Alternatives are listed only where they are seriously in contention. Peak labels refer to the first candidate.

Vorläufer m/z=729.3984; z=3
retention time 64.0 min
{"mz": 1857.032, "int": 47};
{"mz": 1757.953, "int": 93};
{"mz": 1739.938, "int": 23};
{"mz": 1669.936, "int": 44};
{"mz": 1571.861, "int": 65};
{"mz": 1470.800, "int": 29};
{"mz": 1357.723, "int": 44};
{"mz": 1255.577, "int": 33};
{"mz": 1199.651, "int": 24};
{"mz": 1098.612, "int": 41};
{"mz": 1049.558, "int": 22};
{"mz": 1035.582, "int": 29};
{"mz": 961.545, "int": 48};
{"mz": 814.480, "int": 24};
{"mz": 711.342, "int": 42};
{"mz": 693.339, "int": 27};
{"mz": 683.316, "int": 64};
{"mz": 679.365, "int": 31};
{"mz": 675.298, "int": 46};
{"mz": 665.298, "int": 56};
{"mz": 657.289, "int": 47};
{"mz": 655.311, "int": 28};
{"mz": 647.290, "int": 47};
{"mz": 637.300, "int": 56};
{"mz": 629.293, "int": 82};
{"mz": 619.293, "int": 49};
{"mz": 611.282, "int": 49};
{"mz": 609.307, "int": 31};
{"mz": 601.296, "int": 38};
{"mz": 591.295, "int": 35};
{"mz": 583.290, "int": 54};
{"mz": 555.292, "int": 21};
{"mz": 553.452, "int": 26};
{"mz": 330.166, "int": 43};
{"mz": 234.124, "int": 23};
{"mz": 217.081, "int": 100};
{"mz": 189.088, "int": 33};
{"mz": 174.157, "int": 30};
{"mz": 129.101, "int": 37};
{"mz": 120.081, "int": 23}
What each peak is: 217.081 is b2, 1757.953 is y16, 1571.861 is y14, 961.545 is y8, 1857.032 is y17, 1357.723 is y12, 330.166 is b3, 1098.612 is y9, 189.088 is a2, 679.365 is y12^2, 1470.800 is y13, 1199.651 is y10, 814.480 is y7, 1739.938 is y16-H2O, 120.081 is immonium F
Leading candidate: SEIVSVTIGTTHFINAVIER
P(correct): 0.99
PTMs: none
Chemical formula: C97H160N26O31
Mass error: -0.4 ppm
Cleavages seen: 10 of 19
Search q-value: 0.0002
Neutral mass: 2185.173 Da

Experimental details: Digestion of the proteins employed trypsin.